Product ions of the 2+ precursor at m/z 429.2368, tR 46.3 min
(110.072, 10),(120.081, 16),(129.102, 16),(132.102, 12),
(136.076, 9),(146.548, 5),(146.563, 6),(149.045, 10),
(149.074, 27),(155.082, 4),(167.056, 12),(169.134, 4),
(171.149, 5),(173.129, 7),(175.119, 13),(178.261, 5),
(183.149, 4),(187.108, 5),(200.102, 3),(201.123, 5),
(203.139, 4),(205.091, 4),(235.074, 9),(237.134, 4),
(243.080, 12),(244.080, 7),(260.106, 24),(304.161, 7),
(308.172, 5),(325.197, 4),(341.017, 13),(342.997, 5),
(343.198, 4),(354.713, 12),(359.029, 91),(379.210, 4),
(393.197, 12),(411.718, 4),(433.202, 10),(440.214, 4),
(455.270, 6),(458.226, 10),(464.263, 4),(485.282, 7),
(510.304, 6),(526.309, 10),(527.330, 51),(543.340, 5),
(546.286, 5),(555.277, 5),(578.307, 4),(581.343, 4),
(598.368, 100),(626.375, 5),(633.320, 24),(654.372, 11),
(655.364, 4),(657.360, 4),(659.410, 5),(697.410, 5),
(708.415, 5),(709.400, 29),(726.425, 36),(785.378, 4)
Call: MQAPRAAL
Estimated confidence: 99%
Mods: none
Bond coverage: 5 of 7
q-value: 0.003
From protein: Transmembrane protein 154 (TMEM154, Q6P9G4)
Position in protein: 1-8
Precursor neutral mass: 856.459 Da
Labelled peaks:
132.102: y1
203.139: y2
243.080: b2-NH3
260.106: b2
325.197: internal APR
510.304: y5-NH3
527.330: y5
581.343: y6-NH3
598.368: y6
709.400: y7-NH3
726.425: y7

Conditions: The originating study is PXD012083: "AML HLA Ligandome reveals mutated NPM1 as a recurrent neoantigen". The sample material stems from Homo sapiens. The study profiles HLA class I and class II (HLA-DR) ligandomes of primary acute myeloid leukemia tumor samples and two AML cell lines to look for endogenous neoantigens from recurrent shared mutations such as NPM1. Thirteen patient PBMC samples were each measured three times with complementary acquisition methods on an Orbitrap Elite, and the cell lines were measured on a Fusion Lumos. Sample conditions: clinical group: acute myeloid leukemia; extract: HLA-bound peptides (immunoprecipitation). No protease digestion was performed before the peptides were measured. The spectra were recorded with HCD fragmentation.